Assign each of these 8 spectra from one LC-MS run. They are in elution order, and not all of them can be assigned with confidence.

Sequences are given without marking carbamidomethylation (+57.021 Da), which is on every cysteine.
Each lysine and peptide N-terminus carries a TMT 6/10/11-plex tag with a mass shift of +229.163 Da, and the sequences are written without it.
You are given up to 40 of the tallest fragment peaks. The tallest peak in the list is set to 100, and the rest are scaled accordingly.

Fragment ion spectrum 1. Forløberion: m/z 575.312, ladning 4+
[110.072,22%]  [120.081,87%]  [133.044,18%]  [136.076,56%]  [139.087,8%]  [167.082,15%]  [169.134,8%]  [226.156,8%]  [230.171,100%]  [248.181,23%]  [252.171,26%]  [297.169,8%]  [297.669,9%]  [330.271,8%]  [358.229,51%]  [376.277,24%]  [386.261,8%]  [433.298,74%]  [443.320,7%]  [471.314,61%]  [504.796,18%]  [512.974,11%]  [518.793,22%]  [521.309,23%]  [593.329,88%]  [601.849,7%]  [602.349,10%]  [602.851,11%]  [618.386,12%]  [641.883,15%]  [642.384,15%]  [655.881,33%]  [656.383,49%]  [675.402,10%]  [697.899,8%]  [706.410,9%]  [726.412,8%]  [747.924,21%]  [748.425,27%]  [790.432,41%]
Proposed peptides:
* QIFGDYKT(ph)TICGK (prob. 55%)
* QIFGDYKTT(ph)ICGK (prob. 45%)
Taxon: Mus musculus
Peak annotations (first sequence):
m/z 376.277: y1+
m/z 433.298: y2+
m/z 593.329: y3+
m/z 297.169: y3++
m/z 706.410: y4+
m/z 358.229: b1+
m/z 471.314: b2+
m/z 618.386: b3+
m/z 675.402: b4+
m/z 790.432: b5+
m/z 655.881: b7++
m/z 747.924: b9-H3PO4++
m/z 443.320: a2+
m/z 120.081: imm F
m/z 133.044: imm C(cam)
m/z 136.076: imm Y
m/z 230.171: intact tag
m/z 656.383: b7++ isotope
m/z 748.425: b9-H3PO4++ isotope

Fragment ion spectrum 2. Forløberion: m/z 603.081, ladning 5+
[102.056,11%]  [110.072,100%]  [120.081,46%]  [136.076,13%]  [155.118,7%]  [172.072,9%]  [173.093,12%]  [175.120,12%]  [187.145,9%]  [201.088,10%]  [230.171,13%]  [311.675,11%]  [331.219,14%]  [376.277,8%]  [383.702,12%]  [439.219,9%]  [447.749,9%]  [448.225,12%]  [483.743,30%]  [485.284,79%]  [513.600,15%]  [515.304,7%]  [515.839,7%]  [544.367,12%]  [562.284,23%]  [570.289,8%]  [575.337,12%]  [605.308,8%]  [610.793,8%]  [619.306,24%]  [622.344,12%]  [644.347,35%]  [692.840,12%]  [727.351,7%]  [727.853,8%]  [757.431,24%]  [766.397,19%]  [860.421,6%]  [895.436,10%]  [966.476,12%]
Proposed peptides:
* TPSELHNDNFS(ph)LS(ph)TIAEGSHPNVR (prob. 45%)
* TPSELHNDNFS(ph)LST(ph)IAEGSHPNVR (prob. 40%)
* TPSELHNDNFSLS(ph)T(ph)IAEGSHPNVR (prob. 15%)
Taxon: Mus musculus
Peak annotations (first sequence):
m/z 175.120: y1+
m/z 485.284: y4+
m/z 622.344: y5+
m/z 311.675: y5++
m/z 766.397: y7+
m/z 383.702: y7++
m/z 895.436: y8+
m/z 448.225: y8++
m/z 966.476: y9+
m/z 483.743: y9++
m/z 331.219: b1+
m/z 515.304: b3+
m/z 644.347: b4+
m/z 757.431: b5+
m/z 447.749: b6++
m/z 562.284: b8++
m/z 619.306: b9++
m/z 692.840: b10++
m/z 439.219: y8-H2O++
m/z 610.793: b9-NH3++
m/z 727.351: b11-H3PO4++
m/z 173.093: int AE-CO
m/z 201.088: int AE
m/z 102.056: imm E
m/z 110.072: imm H
m/z 120.081: imm F
m/z 230.171: intact tag
m/z 727.853: b11-H3PO4++ isotope

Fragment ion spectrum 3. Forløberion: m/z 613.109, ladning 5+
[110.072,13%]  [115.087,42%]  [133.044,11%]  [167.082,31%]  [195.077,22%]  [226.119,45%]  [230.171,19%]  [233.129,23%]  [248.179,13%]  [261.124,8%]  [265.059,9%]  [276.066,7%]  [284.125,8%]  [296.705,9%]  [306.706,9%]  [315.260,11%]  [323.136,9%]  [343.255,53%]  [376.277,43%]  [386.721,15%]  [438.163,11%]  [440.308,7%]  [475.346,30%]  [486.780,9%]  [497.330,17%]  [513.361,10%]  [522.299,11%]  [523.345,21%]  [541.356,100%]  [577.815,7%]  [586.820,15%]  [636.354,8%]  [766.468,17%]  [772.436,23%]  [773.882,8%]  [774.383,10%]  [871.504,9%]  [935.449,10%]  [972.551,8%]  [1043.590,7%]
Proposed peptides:
* LPTPQPYPS(ph)PQDCVEATVCHVK (prob. 85%)
* LPTPQPY(ph)PSPQDCVEATVCHVK (prob. 15%)
Taxon: Mus musculus
Peak annotations (first sequence):
m/z 376.277: y1+
m/z 475.346: y2+
m/z 306.706: y3++
m/z 772.436: y4+
m/z 386.721: y4++
m/z 871.504: y5+
m/z 972.551: y6+
m/z 486.780: y6++
m/z 1043.590: y7+
m/z 522.299: y7++
m/z 586.820: y8++
m/z 636.354: y9++
m/z 773.882: y11++
m/z 343.255: b1+
m/z 440.308: b2+
m/z 541.356: b3+
m/z 766.468: b5+
m/z 577.815: y8-H2O++
m/z 523.345: b3-H2O+
m/z 315.260: a1+
m/z 513.361: a3+
m/z 226.119: int PQ
m/z 233.129: int PY-CO
m/z 261.124: int PY
m/z 265.059: int PS(ph)
m/z 276.066: int DC
m/z 110.072: imm H
m/z 133.044: imm C(cam)
m/z 230.171: intact tag
m/z 774.383: y11++ isotope

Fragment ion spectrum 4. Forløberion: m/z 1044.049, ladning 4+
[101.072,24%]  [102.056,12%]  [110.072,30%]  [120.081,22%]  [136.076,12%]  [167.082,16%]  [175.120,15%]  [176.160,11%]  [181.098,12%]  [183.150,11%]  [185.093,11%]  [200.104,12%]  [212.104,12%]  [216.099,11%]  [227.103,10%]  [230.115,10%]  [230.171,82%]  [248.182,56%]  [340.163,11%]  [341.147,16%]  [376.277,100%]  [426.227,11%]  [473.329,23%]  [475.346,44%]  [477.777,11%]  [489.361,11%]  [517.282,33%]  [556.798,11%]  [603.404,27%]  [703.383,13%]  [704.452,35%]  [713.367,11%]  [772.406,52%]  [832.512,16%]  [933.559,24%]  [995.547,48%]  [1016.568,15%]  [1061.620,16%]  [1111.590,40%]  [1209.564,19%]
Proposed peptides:
* TADSVS(ph)PLEPPTKDTFPSAFASGAAQQTQTQVK (prob. 90%)
Taxon: Mus musculus
Peak annotations:
m/z 376.277: y1+
m/z 475.346: y2+
m/z 603.404: y3+
m/z 704.452: y4+
m/z 832.512: y5+
m/z 933.559: y6+
m/z 1061.620: y7+
m/z 517.282: b3+
m/z 703.383: b5+
m/z 1209.564: b9+
m/z 772.406: b6-H3PO4+
m/z 1111.590: b9-H3PO4+
m/z 167.082: int PS-H2O
m/z 185.093: int PS
m/z 200.104: int AQ
m/z 212.104: int QT-H2O
m/z 216.099: int ASG
m/z 227.103: int EP
m/z 230.115: int QT
m/z 101.072: imm Q
m/z 102.056: imm E
m/z 120.081: imm F
m/z 230.171: intact tag

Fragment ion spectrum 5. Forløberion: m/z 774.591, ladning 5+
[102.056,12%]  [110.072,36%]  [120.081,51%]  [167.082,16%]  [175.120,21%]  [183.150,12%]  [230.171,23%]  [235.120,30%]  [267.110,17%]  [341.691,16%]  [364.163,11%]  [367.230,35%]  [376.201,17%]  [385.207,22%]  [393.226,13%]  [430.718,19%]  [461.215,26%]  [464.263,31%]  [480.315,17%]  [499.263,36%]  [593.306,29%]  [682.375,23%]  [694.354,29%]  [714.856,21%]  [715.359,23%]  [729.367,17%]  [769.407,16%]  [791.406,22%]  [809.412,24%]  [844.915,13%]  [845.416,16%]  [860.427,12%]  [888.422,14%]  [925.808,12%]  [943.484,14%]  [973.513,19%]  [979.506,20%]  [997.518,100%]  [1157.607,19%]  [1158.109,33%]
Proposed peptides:
* HLSDSLDPPHEPLFAGPDRNPYLLS(ph)PTEAFAR (prob. 90%)
Taxon: Mus musculus
Peak annotations:
m/z 175.120: y1+
m/z 393.226: y3+
m/z 464.263: y4+
m/z 593.306: y5+
m/z 694.354: y6+
m/z 791.406: y7+
m/z 367.230: b1+
m/z 480.315: b2+
m/z 682.375: b4+
m/z 341.691: b4++
m/z 769.407: b5+
m/z 385.207: b5++
m/z 997.518: b7+
m/z 499.263: b7++
m/z 729.367: b11++
m/z 943.484: b15++
m/z 376.201: y3-NH3+
m/z 860.427: y8-H3PO4+
m/z 430.718: y8-H3PO4++
m/z 973.513: y9-H3PO4+
m/z 1157.607: y21-H3PO4++
m/z 979.506: b7-H2O+
m/z 235.120: int PH
m/z 267.110: int HE
m/z 364.163: int PHE
m/z 461.215: int PPHE
m/z 102.056: imm E
m/z 110.072: imm H
m/z 120.081: imm F
m/z 230.171: intact tag
m/z 1158.109: y21-H3PO4++ isotope

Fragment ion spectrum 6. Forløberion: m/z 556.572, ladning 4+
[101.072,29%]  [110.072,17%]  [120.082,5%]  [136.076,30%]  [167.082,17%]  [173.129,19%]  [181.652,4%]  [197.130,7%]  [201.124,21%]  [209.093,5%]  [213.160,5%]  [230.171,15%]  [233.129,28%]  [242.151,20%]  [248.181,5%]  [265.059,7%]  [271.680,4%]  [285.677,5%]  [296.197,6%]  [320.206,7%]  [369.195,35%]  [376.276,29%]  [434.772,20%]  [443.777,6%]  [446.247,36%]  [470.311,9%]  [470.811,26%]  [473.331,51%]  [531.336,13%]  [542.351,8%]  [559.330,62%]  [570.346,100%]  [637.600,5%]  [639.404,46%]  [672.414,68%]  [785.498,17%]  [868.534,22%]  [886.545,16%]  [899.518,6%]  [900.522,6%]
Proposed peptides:
* ESILLTVIQPYPS(ph)PK (prob. 99%)
Taxon: Mus musculus
Peak annotations:
m/z 376.276: y1+
m/z 473.331: y2+
m/z 369.195: y4++
m/z 446.247: b2+
m/z 559.330: b3+
m/z 672.414: b4+
m/z 785.498: b5+
m/z 886.545: b6+
m/z 542.351: y3-H3PO4+
m/z 271.680: y3-H3PO4++
m/z 639.404: y4-H3PO4+
m/z 320.206: y4-H3PO4++
m/z 899.518: y6-H3PO4+
m/z 868.534: b6-H2O+
m/z 531.336: a3+
m/z 173.129: int SI-CO
m/z 201.124: int SI
m/z 213.160: int VI
m/z 242.151: int IQ
m/z 265.059: int PS(ph)
m/z 101.072: imm Q
m/z 136.076: imm Y
m/z 230.171: intact tag
m/z 900.522: y6-H3PO4+ isotope

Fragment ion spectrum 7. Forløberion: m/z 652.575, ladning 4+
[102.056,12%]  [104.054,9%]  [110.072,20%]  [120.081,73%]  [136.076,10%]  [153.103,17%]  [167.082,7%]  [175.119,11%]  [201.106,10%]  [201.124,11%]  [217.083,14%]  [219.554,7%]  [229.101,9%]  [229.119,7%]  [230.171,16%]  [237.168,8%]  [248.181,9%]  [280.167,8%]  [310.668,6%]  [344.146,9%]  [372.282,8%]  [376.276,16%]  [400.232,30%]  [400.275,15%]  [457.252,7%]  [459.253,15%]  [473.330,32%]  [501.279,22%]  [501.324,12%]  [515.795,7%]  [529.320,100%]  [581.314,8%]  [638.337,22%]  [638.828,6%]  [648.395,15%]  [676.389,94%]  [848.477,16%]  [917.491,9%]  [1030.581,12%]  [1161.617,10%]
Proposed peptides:
* GLEFPMTDLDMLS(ph)PIHTPQR (prob. 99%)
Taxon: Mus musculus
Peak annotations:
m/z 175.119: y1+
m/z 400.232: y3+
m/z 501.279: y4+
m/z 638.337: y5+
m/z 848.477: y7+
m/z 400.275: b2+
m/z 529.320: b3+
m/z 676.389: b4+
m/z 310.668: y5-H2O++
m/z 917.491: y8-H3PO4+
m/z 459.253: y8-H3PO4++
m/z 1030.581: y9-H3PO4+
m/z 515.795: y9-H3PO4++
m/z 1161.617: y10-H3PO4+
m/z 581.314: y10-H3PO4++
m/z 638.828: y11-H3PO4++
m/z 372.282: a2+
m/z 501.324: a3+
m/z 648.395: a4+
m/z 201.106: int PM-CO
m/z 201.124: int DL-CO
m/z 217.083: int TD
m/z 229.101: int PM
m/z 229.119: int DL
m/z 344.146: int DLD
m/z 102.056: imm E
m/z 104.054: imm M
m/z 110.072: imm H
m/z 120.081: imm F
m/z 230.171: intact tag

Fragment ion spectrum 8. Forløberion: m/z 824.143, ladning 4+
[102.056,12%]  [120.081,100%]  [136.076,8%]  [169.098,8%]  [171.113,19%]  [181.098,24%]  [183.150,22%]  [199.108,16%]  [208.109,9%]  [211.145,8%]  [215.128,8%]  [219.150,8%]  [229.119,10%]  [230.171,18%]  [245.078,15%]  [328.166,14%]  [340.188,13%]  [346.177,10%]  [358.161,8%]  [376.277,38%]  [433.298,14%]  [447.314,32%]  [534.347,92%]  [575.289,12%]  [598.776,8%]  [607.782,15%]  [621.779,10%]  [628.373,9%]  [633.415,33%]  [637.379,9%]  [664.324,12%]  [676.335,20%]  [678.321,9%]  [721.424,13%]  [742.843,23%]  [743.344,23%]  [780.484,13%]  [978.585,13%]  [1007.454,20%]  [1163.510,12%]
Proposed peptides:
* ESETFS(ph)DSS(ph)PIEIIDEFPTFVSAK (prob. 55%)
* ESETFSDS(ph)S(ph)PIEIIDEFPTFVSAK (prob. 15%)
* ESETFS(ph)DS(ph)SPIEIIDEFPTFVSAK (prob. 10%)
* other (prob. 20%)
Taxon: Mus musculus
Peak annotations (first sequence):
m/z 376.277: y1+
m/z 447.314: y2+
m/z 534.347: y3+
m/z 633.415: y4+
m/z 780.484: y5+
m/z 978.585: y7+
m/z 575.289: b3+
m/z 676.335: b4+
m/z 1007.454: b7-H3PO4+
m/z 171.113: int PT-CO
m/z 181.098: int PT-H2O
m/z 183.150: int PI-CO
m/z 199.108: int PT
m/z 211.145: int PI
m/z 229.119: int ID
m/z 245.078: int DE
m/z 328.166: int FPT-H2O
m/z 340.188: int PIE
m/z 346.177: int FPT
m/z 358.161: int IDE
m/z 102.056: imm E
m/z 120.081: imm F
m/z 230.171: intact tag

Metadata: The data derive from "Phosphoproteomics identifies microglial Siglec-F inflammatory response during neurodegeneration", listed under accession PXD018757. Species sampled: Mus musculus. Conditions of this sample: method: TMT labelled, phosphopeptide enrichment, LC-MS/MS. Cleaved with trypsin. Fragmentation technique: HCD.